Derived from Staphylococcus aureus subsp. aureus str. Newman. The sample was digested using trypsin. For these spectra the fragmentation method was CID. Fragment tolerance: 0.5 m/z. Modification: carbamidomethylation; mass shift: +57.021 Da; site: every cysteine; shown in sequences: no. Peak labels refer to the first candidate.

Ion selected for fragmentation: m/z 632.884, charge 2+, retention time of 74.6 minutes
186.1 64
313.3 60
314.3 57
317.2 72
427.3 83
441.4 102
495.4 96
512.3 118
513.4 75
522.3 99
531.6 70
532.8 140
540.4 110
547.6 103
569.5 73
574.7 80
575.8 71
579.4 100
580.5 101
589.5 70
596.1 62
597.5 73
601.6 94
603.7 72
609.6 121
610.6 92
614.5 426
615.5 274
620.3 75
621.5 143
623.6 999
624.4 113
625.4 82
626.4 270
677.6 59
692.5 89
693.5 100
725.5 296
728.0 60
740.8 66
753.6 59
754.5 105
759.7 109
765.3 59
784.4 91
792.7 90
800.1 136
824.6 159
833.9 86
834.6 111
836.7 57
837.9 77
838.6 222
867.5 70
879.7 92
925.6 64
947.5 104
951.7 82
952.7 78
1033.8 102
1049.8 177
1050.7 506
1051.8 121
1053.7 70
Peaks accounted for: 313.3 y2, 441.4 y3, 512.3 y4, 626.4 y5, 725.5 y6, 838.6 y7, 951.7 y8, 427.3 b4, 540.4 b5, 753.6 b7, 824.6 b8, 495.4 y4-17, 522.3 b5-18, 621.5 b6-18, 623.6 prec-18^2
Interpretation: TVLILVNAQQR(+10) - very high
Modified residues: a heavy SILAC label on R11 | Formula: C49[13C]6H99N13[15N]4O16 | Monoisotopic mass: 1263.7538 Da | Share of listed intensity explained: 36% | Bonds covered: 7 of 10 | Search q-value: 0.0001 | Organism: Staphylococcus aureus | Precursor neutral mass: 1263.753 Da